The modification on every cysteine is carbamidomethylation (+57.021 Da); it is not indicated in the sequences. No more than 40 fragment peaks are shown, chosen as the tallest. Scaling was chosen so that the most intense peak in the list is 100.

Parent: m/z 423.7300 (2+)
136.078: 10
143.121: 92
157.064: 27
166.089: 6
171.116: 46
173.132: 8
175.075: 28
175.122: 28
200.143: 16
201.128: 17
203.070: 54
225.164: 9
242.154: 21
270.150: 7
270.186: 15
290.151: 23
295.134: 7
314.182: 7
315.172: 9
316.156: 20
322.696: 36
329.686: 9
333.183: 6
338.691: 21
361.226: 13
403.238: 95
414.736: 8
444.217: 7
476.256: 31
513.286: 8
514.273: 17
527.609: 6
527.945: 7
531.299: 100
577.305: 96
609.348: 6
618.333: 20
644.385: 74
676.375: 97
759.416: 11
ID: SDISSIPK (45%)
Precursor neutral mass: 845.445 Da
Ions assigned:
mz,ion
531.299,y5
644.385,y6
203.070,b2
322.696,y6^2
175.075,a2
316.156,b3
514.273,y5-NH3
759.416,y7
314.182,y6-NH3^2

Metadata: Species: Homo sapiens. Proteolysis: trypsin. Fragmentation technique: HCD.